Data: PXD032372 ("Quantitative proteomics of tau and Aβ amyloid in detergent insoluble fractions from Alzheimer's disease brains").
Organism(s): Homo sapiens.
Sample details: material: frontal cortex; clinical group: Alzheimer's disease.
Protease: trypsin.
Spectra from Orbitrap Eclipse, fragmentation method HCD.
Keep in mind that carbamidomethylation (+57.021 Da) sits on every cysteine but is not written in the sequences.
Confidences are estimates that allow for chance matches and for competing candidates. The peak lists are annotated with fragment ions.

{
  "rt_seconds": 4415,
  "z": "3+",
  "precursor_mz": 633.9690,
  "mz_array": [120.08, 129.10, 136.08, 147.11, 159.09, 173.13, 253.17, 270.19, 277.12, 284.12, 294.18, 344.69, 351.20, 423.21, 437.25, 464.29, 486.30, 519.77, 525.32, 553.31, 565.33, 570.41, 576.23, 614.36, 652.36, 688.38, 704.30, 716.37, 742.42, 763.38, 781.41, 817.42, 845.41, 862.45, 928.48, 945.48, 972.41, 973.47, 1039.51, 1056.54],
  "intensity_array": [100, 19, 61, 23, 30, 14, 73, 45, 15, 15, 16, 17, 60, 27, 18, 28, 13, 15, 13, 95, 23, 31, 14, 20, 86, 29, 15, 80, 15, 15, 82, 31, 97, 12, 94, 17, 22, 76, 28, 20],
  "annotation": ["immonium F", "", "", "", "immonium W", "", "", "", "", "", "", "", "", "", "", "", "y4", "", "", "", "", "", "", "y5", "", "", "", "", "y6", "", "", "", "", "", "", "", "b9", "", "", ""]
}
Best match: HLGDTFGEDWQQTPLR (0.90)
Molecular formula: C84H122N24O27
Theoretical neutral mass: 1898.8911 Da
Precursor mass error: -3.1 ppm
Bonds covered: 4 of 15
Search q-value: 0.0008
Source protein: SHC-transforming protein 3 (SHC3, Q92529)
Organism: Homo sapiens
Residues whose order the peaks leave open: H1-D9, T13-R16
Likely also present: IRPGEYEQFESTIGFK (3+), giving y1 147.11, b2 270.19, y2 294.18, y3 351.20, y4 464.29, b5 553.31, y6 652.36, b6 716.37, y7 781.41, b7 845.41, y8 928.48, y9 1056.54